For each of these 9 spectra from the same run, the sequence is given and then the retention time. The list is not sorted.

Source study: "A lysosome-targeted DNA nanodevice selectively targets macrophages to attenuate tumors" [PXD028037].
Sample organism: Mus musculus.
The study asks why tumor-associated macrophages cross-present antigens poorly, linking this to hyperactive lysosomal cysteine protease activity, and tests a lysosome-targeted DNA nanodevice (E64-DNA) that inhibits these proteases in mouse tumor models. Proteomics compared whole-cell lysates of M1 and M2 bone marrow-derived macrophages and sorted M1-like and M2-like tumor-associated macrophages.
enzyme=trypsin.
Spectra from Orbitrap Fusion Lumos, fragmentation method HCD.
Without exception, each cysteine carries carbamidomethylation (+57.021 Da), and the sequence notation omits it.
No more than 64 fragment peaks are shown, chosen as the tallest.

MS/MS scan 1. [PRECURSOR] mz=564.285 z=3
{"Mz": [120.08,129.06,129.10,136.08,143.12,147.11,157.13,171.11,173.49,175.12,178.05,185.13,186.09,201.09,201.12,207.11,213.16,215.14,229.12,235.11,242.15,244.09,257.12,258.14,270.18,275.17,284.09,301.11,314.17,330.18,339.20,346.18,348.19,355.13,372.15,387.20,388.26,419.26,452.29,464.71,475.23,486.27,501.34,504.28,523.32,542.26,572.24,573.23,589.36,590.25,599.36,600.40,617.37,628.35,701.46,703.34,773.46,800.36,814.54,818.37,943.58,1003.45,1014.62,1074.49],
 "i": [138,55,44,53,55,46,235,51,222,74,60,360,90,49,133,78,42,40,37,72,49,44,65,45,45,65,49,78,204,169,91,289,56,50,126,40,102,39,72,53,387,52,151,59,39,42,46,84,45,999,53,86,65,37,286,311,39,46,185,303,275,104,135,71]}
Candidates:
1. FSLVGIAGQDLN(deam)EGNR | 0.99
Marked peaks:
175.12	y1 +R
346.18	y3 +GN
475.23	y4 +E
590.25	y5 +N(deam)
703.34	y6 +L
818.37	y7 +D
1003.45	y9 +GQ
1074.49	y10 +A
235.11	b2 +FS
348.19	b3 +L
504.28	b5 +VG
617.37	b6 +I
572.24	y5-H2O
573.23	y5-NH3
800.36	y7-H2O
464.71	y8-H2O(2+)
330.18	b3-H2O
486.27	b5-H2O
599.36	b6-H2O
207.11	a2
129.06	int(AG)
143.12	int(GI-CO)
157.13	int(IA-CO)
171.11	int(GI)
185.13	int(IA)
186.09	int(GQ)
201.12	int(SL)
213.16	int(LV)
229.12	int(DL)
242.15	int(GIA)
244.09	int(QD)
257.12	int(AGQ)
270.18	int(LVG)
301.11	int(GQD)
372.15	int(AGQD)
120.08	imm F
Elution time: 131.5 minutes

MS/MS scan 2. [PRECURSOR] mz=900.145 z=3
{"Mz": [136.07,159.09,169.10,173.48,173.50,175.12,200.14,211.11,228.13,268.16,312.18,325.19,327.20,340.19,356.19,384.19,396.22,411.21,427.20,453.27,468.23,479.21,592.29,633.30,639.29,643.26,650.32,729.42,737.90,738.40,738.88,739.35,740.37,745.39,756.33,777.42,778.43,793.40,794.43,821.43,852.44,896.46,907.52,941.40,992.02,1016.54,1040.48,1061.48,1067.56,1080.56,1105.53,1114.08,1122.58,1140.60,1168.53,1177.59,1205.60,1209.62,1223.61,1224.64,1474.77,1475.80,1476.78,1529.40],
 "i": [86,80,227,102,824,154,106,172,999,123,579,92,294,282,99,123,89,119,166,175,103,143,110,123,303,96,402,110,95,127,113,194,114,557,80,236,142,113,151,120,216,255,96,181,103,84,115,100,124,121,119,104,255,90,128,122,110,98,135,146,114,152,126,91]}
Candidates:
1. VQVQPLELPVVTNIQVSSQPDN(deam)HR | 0.99
Marked peaks:
175.12	y1 +R
312.18	y2 +H
427.20	y3 +N(deam)
639.29	y5 +PD
941.40	y8 +SSQ
1040.48	y9 +V
1168.53	y10 +Q
896.46	y16(2+)
1122.58	y20(2+)
228.13	b2 +VQ
327.20	b3 +V
794.43	b7
907.52	b8 +L
1114.08	y20-NH3(2+)
1177.59	y21-H2O(2+)
211.11	b2-NH3
777.42	b7-NH3
200.14	a2
340.19	int(PLE)
356.19	int(QVQ)
453.27	int(PLEL)
Elution time: 148.7 minutes

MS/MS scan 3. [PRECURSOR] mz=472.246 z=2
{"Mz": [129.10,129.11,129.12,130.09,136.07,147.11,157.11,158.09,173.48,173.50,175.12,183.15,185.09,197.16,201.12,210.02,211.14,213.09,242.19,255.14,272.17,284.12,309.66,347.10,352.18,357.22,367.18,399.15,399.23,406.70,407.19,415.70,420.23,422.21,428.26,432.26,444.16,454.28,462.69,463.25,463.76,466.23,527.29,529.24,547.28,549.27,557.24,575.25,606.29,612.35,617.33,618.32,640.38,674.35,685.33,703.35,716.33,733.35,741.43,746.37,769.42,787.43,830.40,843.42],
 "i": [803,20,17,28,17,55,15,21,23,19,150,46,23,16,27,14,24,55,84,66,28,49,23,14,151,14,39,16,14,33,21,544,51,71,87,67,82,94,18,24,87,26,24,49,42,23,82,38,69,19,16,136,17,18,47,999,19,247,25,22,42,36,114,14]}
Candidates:
1. LPDADKER | 0.99
Marked peaks:
175.12	y1 +R
432.26	y3 +KE
547.28	y4 +D
618.32	y5 +A
309.66	y5(2+)
733.35	y6 +D
367.18	y6(2+)
830.40	y7 +P
415.70	y7(2+)
211.14	b2 +LP
157.11	y1-H2O
158.09	y1-NH3
716.33	y6-NH3
406.70	y7-H2O(2+)
407.19	y7-NH3(2+)
183.15	a2
284.12	int(PDA)
399.15	int(PDAD)
129.11	imm R
Elution time: 27.0 minutes

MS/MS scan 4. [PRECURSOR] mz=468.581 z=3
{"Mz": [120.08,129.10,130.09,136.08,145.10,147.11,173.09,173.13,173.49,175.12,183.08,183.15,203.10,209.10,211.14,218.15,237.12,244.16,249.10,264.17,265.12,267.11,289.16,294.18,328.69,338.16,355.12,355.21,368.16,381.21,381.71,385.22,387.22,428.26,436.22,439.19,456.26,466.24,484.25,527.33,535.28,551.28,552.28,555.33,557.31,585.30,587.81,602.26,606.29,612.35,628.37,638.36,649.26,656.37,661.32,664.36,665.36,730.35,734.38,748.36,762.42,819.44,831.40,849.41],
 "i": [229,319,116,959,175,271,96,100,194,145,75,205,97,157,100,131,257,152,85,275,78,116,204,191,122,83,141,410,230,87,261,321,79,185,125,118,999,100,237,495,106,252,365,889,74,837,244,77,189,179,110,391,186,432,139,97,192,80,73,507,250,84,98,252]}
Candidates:
1. IRDAVTYTEHAK | 0.99
Marked peaks:
147.11	y1 +K
218.15	y2 +A
355.21	y3 +H
484.25	y4 +E
585.30	y5 +T
748.36	y6 +Y
849.41	y7 +T
385.22	b3 +IRD
456.26	b4 +A
555.33	b5 +V
656.37	b6 +T
328.69	b6(2+)
819.44	b7 +Y
129.10	y1-H2O
130.09	y1-NH3
466.24	y4-H2O
730.35	y6-H2O
831.40	y7-H2O
638.36	b6-H2O
428.26	a4
527.33	a5
628.37	a6
209.10	int(HA)
237.12	int(TY-CO)
249.10	int(EH-H2O)
265.12	int(TY)
267.11	int(EH)
368.16	int(TEH)
439.19	int(TEHA)
136.08	imm Y
Elution time: 27.6 minutes

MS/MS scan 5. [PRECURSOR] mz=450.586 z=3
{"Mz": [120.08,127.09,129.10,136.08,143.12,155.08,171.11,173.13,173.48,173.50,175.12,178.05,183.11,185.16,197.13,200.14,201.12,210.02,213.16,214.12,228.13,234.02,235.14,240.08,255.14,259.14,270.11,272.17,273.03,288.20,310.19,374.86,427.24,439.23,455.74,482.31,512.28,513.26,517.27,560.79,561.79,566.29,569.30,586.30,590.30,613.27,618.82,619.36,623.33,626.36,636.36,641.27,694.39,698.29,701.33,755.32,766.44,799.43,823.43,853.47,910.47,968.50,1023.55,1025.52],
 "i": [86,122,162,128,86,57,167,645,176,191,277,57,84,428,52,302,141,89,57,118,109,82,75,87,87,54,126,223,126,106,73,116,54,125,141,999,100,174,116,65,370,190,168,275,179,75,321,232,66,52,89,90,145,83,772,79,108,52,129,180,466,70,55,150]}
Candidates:
1. LVNLSEKDYIR | 0.99
Marked peaks:
175.12	y1 +R
288.20	y2 +I
566.29	y4 +DY
694.39	y5 +K
823.43	y6 +E
910.47	y7 +S
455.74	y7(2+)
1023.55	y8 +L
512.28	y8(2+)
569.30	y9(2+) +N
213.16	b2 +LV
560.79	y9-NH3(2+)
766.44	b7-H2O
185.16	a2
136.08	imm Y
Elution time: 77.0 minutes

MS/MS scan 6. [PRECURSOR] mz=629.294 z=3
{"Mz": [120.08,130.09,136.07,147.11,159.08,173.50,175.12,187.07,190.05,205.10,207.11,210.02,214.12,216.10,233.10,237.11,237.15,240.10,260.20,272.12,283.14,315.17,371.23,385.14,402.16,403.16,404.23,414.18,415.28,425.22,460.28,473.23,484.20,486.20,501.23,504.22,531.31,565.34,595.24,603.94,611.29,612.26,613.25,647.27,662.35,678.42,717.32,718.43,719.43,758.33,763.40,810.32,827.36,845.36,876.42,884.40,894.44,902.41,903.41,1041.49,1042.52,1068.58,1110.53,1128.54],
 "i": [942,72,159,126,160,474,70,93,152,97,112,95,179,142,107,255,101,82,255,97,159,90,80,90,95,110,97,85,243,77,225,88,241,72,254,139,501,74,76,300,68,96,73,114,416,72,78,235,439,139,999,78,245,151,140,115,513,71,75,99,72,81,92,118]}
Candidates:
1. N(deam)ATNVEQSFMTMAAEIK | 0.90
Marked peaks:
147.11	y1 +K
260.20	y2 +I
460.28	y4 +AE
531.31	y5 +A
662.35	y6 +M
763.40	y7 +T
894.44	y8 +M
1128.54	y10 +SF
187.07	b2 +N(deam)A
402.16	b4 +TN
501.23	b5 +V
758.33	b7 +EQ
845.36	b8 +S
130.09	y1-NH3
371.23	y3-H2O
876.42	y8-H2O
1110.53	y10-H2O
385.14	b4-NH3
484.20	b5-NH3
612.26	b6-H2O
613.25	b6-NH3
827.36	b8-H2O
159.08	a2
473.23	a5
205.10	int(MT-CO)
214.12	int(NV)
216.10	int(TN)
233.10	int(MT)
272.12	int(AAE)
315.17	int(TNV)
403.16	int(MAAE)
120.08	imm F
Elution time: 174.5 minutes

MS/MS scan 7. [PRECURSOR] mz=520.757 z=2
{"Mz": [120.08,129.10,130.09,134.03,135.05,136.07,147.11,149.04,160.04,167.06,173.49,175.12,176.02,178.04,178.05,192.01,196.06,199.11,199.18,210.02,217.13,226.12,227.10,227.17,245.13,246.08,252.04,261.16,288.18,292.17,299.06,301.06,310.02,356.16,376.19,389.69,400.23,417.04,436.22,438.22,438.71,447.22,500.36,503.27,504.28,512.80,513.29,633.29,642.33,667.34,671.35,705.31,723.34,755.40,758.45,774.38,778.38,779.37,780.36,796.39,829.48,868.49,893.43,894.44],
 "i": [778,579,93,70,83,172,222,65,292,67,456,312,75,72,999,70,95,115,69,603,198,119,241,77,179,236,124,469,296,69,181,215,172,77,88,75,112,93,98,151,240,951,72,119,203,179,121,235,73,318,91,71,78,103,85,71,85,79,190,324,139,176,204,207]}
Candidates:
1. FPEYKDNK | 0.99
Marked peaks:
147.11	y1 +K
261.16	y2 +N
376.19	y3 +D
504.28	y4 +K
667.34	y5 +Y
796.39	y6 +E
893.43	y7 +P
447.22	y7(2+)
245.13	b2 +FP
780.36	b6
129.10	y1-H2O
130.09	y1-NH3
778.38	y6-H2O
389.69	y6-H2O(2+)
438.22	y7-H2O(2+)
438.71	y7-NH3(2+)
356.16	b3-H2O
217.13	a2
633.29	int(PEYKD)
120.08	imm F
136.07	imm Y
Elution time: 49.8 minutes

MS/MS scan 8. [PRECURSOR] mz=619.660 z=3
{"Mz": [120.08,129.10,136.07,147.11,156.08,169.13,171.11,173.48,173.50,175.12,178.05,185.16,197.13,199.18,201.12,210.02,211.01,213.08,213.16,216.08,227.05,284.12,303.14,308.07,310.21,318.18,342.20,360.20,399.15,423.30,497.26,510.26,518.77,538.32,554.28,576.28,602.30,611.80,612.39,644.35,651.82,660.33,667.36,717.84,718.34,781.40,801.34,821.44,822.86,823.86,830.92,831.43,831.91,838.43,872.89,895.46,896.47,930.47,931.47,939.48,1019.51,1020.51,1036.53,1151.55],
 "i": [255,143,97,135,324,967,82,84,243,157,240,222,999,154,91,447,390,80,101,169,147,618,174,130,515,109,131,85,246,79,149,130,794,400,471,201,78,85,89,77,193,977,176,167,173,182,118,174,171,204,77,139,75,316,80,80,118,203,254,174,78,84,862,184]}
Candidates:
1. PVILDPADPTGNLGHNAR | 0.99
Marked peaks:
175.12	y1 +R
360.20	y3 +NA
497.26	y4 +H
554.28	y5 +G
667.36	y6 +L
781.40	y7 +N
838.43	y8 +G
939.48	y9 +T
1036.53	y10 +P
518.77	y10(2+)
1151.55	y11 +D
576.28	y11(2+)
611.80	y12(2+) +A
660.33	y13(2+) +P
717.84	y14(2+) +D
830.92	y16(2+) +IL
197.13	b2 +PV
310.21	b3 +I
423.30	b4 +L
538.32	b5 +D
821.44	b8 +PAD
510.26	y10-NH3(2+)
651.82	y13-NH3(2+)
169.13	a2
171.11	int(LG)
185.16	int(VI-CO)
213.08	int(DP)
213.16	int(VI)
284.12	int(DPA)
342.20	int(ILD)
399.15	int(DPAD)
718.34	y14(2+) iso1
Elution time: 95.6 minutes

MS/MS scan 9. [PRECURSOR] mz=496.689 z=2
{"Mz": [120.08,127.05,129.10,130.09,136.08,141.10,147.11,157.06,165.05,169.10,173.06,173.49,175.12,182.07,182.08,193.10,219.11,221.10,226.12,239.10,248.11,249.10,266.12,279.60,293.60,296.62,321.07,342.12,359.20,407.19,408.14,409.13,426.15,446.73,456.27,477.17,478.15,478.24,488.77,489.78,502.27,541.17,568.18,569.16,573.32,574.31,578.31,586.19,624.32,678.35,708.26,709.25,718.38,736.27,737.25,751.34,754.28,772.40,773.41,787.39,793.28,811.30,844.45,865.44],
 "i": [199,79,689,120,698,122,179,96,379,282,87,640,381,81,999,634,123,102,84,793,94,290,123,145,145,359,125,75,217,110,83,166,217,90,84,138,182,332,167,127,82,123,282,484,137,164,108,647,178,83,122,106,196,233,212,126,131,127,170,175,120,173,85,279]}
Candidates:
1. QHCCPAGY | 0.99
Marked peaks:
182.08	y1 +Y
239.10	y2 +G
407.19	y4 +PA
266.12	b2 +QH
426.15	b3 +C
586.19	b4 +C
293.60	b4(2+)
342.12	b5(2+) +P
754.28	b6 +A
811.30	b7 +G
248.11	b2-H2O
249.10	b2-NH3
408.14	b3-H2O
409.13	b3-NH3
568.18	b4-H2O
569.16	b4-NH3
736.27	b6-H2O
737.25	b6-NH3
793.28	b7-H2O
141.10	int(PA-CO)
169.10	int(PA)
226.12	int(PAG)
321.07	int(CC)
136.08	imm Y
Elution time: 24.0 minutes